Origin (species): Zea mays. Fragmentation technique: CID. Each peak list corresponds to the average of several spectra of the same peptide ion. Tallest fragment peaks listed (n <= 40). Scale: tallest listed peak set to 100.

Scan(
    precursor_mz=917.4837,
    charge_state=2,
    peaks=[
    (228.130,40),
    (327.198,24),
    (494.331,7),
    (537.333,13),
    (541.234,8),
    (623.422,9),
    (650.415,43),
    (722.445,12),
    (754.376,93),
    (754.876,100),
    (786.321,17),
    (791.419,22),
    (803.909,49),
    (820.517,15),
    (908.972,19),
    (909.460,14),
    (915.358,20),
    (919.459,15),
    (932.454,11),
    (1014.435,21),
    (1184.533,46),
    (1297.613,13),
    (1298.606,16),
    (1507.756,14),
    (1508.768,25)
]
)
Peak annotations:
541.234 → y4
786.321 → y6
915.358 → y7
1014.435 → y8
1184.533 → y10
1297.613 → y11
1507.756 → y13
754.376 → y13^2
803.909 → y14^2
228.130 → b2
327.198 → b3
537.333 → b5
650.415 → b6
820.517 → b8
494.331 → int. PILGL
754.876 → y13^2 isotope
1298.606 → y11 isotope
1508.768 → y13 isotope
Sequences that fit:
#1 VQVPILGLVENMSC[Carbamidomethyl]FK | 99%
Calculated mass: 1832.9529 Da | Share of listed intensity explained: 85% | Cleavages seen: 8 of 15 | Stretches of unproven order: V1-Q2, P4-I5, G7-L8, N11-M12, S13-K16